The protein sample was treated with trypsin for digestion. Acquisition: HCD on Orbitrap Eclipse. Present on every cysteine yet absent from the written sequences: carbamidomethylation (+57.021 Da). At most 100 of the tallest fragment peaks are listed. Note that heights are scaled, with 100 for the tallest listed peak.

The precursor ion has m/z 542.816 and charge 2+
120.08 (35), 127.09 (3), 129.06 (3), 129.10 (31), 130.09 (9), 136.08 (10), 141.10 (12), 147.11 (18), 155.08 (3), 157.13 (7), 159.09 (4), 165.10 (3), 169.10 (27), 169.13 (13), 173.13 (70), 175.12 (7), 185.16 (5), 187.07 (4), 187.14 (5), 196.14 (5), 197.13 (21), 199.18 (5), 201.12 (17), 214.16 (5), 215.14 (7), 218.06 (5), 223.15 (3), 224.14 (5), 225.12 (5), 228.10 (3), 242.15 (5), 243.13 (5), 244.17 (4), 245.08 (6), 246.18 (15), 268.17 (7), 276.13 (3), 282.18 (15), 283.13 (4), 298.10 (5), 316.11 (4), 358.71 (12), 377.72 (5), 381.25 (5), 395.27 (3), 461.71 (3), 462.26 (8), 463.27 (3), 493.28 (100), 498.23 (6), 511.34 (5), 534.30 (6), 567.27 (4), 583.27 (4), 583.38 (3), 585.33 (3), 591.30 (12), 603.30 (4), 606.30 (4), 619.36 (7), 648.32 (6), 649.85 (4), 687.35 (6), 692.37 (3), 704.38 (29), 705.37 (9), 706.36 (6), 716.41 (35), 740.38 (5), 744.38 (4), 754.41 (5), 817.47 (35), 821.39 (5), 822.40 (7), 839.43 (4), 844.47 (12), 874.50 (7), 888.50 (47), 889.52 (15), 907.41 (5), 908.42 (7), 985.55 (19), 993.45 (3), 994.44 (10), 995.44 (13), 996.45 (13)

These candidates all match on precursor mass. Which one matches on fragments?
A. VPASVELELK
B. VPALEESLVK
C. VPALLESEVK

C
In terms of matched b and y ions, the counts are 7 for A, 10 for B and 12 for C.

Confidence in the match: 99%
Interpreted peaks: 147.11 (y1 +K), 246.18 (y2 +V), 462.26 (y4 +SE), 591.30 (y5 +E), 704.38 (y6 +L), 817.47 (y7 +L), 888.50 (y8 +A), 985.55 (y9 +P), 493.28 (y9++), 197.13 (b2 +VP), 268.17 (b3 +A), 381.25 (b4 +L), 129.10 (y1-H2O), 130.09 (y1-NH3), 687.35 (y6-NH3), 169.13 (a2), 534.30 (precursor-NH3++), 282.18 (internal PAL), 395.27 (internal PALL)